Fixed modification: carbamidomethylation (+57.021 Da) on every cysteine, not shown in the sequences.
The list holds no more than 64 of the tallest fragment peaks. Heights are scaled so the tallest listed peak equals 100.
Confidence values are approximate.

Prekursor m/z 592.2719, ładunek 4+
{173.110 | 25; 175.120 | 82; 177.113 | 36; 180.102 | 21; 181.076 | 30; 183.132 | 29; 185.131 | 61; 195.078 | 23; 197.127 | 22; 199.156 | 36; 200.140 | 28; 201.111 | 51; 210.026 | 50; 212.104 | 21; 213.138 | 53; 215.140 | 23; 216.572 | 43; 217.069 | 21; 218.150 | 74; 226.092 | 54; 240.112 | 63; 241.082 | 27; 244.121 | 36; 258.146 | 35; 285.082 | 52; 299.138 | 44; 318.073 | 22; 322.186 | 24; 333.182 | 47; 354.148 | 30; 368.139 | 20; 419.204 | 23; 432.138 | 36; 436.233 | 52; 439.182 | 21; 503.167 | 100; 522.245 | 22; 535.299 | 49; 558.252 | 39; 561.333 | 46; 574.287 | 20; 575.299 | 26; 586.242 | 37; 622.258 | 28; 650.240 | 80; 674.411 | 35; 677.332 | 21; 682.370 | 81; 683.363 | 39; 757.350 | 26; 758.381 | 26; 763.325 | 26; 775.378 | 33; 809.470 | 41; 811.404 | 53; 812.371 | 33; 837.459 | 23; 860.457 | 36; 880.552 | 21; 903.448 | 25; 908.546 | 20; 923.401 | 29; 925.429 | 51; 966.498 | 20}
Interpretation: HM[Oxidation]M[Oxidation]AFIEQEANEKAEEIDAK
Estimated confidence: probable, 90%
Modified residues: oxidation on M2 and oxidation on M3
Chemical formula: C99H156N26O37S2
Monoisotopic mass: 2365.0566 Da
Mass error: +0.8 ppm
Backbone bonds with an ion: 8 of 19
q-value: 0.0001
Observed mass: 2365.058 Da
Ions assigned:
y2-H2O: 200.14
b3^2: 216.57
y2: 218.15
y3: 333.18
b3-CH4SO: 368.14
b3: 432.14
b4: 503.17
y5: 575.30
b5-CH4SO: 586.24
b5: 650.24
b6: 763.33
y7: 775.38

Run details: Organism(s): Mus musculus. The study asks how aging changes the amount and protein cargo of extracellular vesicles in the mouse brain. EV fractions were isolated from hemibrains of 4-, 12- and 22-month-old mice (6 per age, both sexes) and profiled by label-free proteomics. Experimental condition: strain: C57BL/6J; material: brain extracellular vesicles. The proteins were cleaved with trypsin. The instrument was Q Exactive HF.